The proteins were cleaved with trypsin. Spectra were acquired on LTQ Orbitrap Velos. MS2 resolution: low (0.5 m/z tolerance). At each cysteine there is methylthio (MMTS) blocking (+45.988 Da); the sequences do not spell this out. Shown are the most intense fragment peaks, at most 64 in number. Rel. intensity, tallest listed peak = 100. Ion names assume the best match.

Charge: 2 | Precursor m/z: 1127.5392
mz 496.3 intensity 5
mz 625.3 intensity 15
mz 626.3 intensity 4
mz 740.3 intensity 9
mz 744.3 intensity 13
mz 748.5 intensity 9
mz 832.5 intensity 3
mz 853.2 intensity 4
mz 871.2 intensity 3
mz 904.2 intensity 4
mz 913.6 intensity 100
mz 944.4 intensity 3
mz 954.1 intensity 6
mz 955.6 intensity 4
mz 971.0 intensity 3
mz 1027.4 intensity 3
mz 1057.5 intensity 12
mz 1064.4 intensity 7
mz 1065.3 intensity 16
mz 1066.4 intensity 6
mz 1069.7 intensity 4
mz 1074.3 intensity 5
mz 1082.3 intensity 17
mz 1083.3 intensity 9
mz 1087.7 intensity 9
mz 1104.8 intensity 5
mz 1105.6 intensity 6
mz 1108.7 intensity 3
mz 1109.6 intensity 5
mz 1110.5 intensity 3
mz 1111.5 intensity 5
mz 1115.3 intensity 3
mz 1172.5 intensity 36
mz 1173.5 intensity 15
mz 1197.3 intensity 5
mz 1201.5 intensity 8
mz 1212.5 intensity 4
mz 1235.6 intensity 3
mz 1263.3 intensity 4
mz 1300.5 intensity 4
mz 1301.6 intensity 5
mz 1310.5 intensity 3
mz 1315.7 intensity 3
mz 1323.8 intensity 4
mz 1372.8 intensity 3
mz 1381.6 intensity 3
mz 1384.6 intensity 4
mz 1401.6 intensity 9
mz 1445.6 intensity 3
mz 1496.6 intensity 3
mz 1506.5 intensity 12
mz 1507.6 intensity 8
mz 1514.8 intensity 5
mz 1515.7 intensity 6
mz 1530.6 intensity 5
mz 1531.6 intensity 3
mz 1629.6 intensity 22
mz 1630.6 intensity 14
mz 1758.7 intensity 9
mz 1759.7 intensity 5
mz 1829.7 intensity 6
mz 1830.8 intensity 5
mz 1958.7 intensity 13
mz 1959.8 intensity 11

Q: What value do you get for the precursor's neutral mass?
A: First m/z − 1.00728, then × 2: 2253.064 Da.

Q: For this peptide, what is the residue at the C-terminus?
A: That is lysine (K).

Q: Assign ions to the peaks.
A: 625.3 y5, 626.3 y5 iso1, 740.3 y6, 748.5 b6, 853.2 y7, 913.6 y15++, 944.4 b8, 954.1 y8, 1027.4 y17++, 1057.5 b9, 1064.4 y9-H2O, 1065.3 y9-NH3, 1066.4 y9-NH3 iso1, 1082.3 y9, 1083.3 y9 iso1, 1172.5 b10, 1173.5 b10 iso1, 1197.3 y10, 1300.5 b11, 1310.5 y11, 1384.6 b12-NH3, 1401.6 b12, 1496.6 b13-H2O, 1506.5 y13, 1507.6 y13 iso1, 1514.8 b13, 1629.6 b14, 1630.6 b14 iso1, 1758.7 b15, 1759.7 b15 iso1, 1829.7 b16, 1830.8 b16 iso1, 1958.7 b17, 1959.8 b17 iso1

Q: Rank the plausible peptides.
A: VTIDYRPVIDQTLDEAECK, 99%

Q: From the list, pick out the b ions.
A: b6, b8, b9, b10, b11, b12, b13, b14, b15, b16 and b17.

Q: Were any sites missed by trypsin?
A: Zero.

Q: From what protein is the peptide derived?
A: Succinate dehydrogenase [ubiquinone] flavoprotein subunit, mitochondrial (BEMITA_LOCUS4315, A0A9P0A647), residues 683 to 701; the same sequence is also encoded elsewhere (other genes: 1).

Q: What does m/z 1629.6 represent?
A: Assignment for m/z 1629.6: b14, i.e. the first 14 residues (VTIDYRPVIDQTLD), charge 1+.